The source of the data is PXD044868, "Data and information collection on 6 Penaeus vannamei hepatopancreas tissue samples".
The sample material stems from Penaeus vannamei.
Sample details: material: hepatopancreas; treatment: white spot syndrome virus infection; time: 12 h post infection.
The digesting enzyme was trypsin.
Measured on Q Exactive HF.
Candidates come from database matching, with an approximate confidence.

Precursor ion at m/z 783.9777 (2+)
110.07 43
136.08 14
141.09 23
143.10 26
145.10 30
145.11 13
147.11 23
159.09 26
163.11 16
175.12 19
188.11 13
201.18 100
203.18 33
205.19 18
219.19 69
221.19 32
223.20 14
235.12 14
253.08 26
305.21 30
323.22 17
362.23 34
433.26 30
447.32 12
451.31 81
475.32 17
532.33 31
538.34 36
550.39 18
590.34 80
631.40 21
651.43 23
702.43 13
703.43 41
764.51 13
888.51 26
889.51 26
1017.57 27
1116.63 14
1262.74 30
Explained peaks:
mz,ion
451.31,y1+
590.34,b3+
703.43,b4+
362.23,b1+
1017.57,b6+
889.51,b5+
159.09,immonium W
550.39,y2+
475.32,b2+
1116.63,b7+
447.32,a2+
Potential peptides:
  [iTRAQ8plex]-GLDLWQVK[iTRAQ8plex], 99%
Precursor error: +1.1 ppm
Intensity explained: 32%
Cleavages seen: 7 of 7
Measured neutral mass: 1565.941 Da
Cleavage: one end was not made by the enzyme
Stretches of unproven order: none